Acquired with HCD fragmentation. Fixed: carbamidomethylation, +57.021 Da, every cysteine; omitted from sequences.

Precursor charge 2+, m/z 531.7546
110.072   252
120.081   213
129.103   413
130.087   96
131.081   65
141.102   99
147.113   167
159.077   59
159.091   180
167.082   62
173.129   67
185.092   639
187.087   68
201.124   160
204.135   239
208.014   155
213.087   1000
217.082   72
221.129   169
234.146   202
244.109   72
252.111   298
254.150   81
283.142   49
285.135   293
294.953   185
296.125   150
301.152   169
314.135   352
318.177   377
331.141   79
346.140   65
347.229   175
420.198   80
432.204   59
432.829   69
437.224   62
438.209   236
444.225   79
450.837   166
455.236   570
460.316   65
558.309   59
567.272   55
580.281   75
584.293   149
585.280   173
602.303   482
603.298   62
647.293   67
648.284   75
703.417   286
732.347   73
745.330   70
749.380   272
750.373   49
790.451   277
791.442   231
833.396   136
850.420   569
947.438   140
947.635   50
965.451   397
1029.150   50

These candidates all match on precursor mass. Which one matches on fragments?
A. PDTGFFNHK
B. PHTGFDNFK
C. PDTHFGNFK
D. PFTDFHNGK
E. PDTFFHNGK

Best fit: E
Per candidate, the matched b and y ions number 6 for A, 2 for B, 6 for C, 7 for D and 11 for E.

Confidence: 0.99
Fragment assignments:
m/z 213.087: b(2)
m/z 185.092: a(2)
m/z 455.236: y(4)
m/z 850.420: y(7)
m/z 602.303: y(5)
m/z 129.103: y(1)-H2O
m/z 965.451: y(8)
m/z 318.177: y(3)
m/z 314.135: b(3)
m/z 252.111: internal HN
m/z 285.135: internal FH
m/z 749.380: y(6)
m/z 110.072: immonium H
m/z 204.135: y(2)
m/z 438.209: y(4)-NH3
m/z 120.081: immonium F
m/z 585.280: y(5)-NH3
m/z 301.152: y(3)-NH3
m/z 147.113: y(1)
m/z 296.125: b(3)-H2O
m/z 947.438: y(8)-H2O
m/z 833.396: y(7)-NH3
m/z 130.087: y(1)-NH3
m/z 732.347: y(6)-NH3
m/z 217.082: internal DT
m/z 745.330: b(6)
m/z 437.224: y(4)-H2O
m/z 432.204: internal FFH